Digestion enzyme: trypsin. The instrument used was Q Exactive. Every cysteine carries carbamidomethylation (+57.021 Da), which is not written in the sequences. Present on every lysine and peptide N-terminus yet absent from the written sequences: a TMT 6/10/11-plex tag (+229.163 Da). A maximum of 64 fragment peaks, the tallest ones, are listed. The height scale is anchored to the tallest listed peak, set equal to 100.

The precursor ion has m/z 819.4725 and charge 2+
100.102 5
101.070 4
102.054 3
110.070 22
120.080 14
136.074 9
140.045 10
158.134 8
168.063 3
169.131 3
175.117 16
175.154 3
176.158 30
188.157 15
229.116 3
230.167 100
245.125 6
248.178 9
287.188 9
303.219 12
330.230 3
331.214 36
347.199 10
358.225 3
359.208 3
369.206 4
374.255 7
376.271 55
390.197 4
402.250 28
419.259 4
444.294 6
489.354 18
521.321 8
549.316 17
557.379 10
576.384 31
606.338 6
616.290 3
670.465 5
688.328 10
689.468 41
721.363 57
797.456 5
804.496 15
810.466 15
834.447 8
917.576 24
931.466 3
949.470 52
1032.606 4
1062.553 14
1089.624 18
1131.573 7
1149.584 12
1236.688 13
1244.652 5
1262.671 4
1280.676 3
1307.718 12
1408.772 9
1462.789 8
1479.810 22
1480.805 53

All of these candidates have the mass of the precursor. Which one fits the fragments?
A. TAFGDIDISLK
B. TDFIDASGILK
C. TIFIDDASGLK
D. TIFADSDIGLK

(A)

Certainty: 0.99
Fragment ions: 120.080 (immonium F); 229.116 (DI internal); 230.167 (tag ion); 303.219 (a1+); 331.214 (b1+); 374.255 (a2+); 376.271 (y1+); 402.250 (b2+); 489.354 (y2+); 521.321 (a3+); 549.316 (b3+); 576.384 (y3+); 606.338 (b4+); 689.468 (y4+); 721.363 (b5+); 804.496 (y5+); 810.466 (precursor-H2O++); 834.447 (b6+); 917.576 (y6+); 931.466 (b7-H2O+); 949.470 (b7+); 1032.606 (y7+); 1062.553 (b8+); 1089.624 (y8+); 1131.573 (b9-H2O+); 1149.584 (b9+); 1236.688 (y9+); 1244.652 (b10-H2O+); 1262.671 (b10+); 1307.718 (y10+)